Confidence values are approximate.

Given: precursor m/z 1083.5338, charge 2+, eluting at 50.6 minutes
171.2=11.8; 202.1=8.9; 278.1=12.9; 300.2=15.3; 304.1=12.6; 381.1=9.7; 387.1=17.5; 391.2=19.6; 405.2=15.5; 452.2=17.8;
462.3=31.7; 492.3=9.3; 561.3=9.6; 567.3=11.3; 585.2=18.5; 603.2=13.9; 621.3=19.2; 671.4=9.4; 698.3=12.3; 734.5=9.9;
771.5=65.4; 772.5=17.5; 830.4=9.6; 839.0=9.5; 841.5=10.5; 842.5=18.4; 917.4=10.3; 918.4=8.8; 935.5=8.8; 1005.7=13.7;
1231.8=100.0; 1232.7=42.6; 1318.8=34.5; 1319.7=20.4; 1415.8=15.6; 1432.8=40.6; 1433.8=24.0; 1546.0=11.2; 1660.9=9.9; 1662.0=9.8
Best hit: ESTSTDINSPEYAPIVALMK, 99%
Calculated mass: 2165.0562 Da | Backbone bonds with an ion: 13 of 19 | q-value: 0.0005 | Species: Ruminiclostridium cellulolyticum | Measured neutral mass: 2165.053 Da | Specificity: one end was not made by the enzyme | Residues the ladder does not order: E1-S4, P10-E11, P14-I15, M19-K20
Assigned peaks: 1231.8 (y11), 771.5 (y7), 1232.7 (y11 iso1), 1432.8 (y13), 1318.8 (y12), 462.3 (y4), 1433.8 (y13 iso1), 1319.7 (y12 iso1), 391.2 (y3), 621.3 (b6), 842.5 (y8), 387.1 (b4-H2O), 772.5 (y7 iso1), 1415.8 (y13-NH3), 405.2 (b4), 300.2 (b3-H2O), 603.2 (b6-H2O), 1005.7 (y9), 278.1 (y2), 1546.0 (y14), 917.4 (b9-H2O), 1660.9 (y15), 734.5 (b7), 1662.0 (y15 iso1), 561.3 (y5), 830.4 (b8-H2O), 935.5 (b9)

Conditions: Experimental condition: organism: Ruminiclostridium cellulolyticum + Desulfovibrio vulgaris + Methanospirillum hungatei + Methanosaeta concilii; strain: H10 + Hildenborough + JF-1 + GP6; material: cells (quad-culture cell pellet); medium: modified VM medium with 10 g/L cellulose. Digestion of the proteins employed trypsin. These are HCD spectra acquired on LTQ Orbitrap Elite. The fragment scans are low resolution (about ±0.5 m/z).